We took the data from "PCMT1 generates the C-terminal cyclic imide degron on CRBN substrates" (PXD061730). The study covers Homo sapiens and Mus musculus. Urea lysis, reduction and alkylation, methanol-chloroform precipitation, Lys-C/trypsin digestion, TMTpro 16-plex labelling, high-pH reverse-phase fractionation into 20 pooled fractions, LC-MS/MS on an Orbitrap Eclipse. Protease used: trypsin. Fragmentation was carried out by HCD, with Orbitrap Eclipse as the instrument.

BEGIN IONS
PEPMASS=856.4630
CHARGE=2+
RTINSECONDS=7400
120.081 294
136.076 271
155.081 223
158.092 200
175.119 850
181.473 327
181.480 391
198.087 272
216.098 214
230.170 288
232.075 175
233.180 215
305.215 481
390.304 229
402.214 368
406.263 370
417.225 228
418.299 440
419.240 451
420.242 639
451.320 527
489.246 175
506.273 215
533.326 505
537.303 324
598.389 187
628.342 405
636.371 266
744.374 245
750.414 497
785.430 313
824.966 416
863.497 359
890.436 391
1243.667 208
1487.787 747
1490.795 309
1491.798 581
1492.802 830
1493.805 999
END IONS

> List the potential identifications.
- [TMTpro]-TMVNLPVM[Oxidation]SPFR (prob. 99%)

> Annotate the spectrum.
y1+ (175.119) | y3+ (419.240) | y4+ (506.273) | b1+ (406.263) | b2+ (537.303) | b3+ (636.371) | b4+ (750.414) | b5+ (863.497) | y1-NH3+ (158.092) | y3-NH3+ (402.214) | y4-NH3+ (489.246) | y7-CH4SO+ (785.430) | imm F (120.081) | whole tag (305.215)

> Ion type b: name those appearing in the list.
b1, b2, b3, b4 and b5.

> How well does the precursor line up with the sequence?
-0.4 ppm, based on a calculated m/z of 856.4634.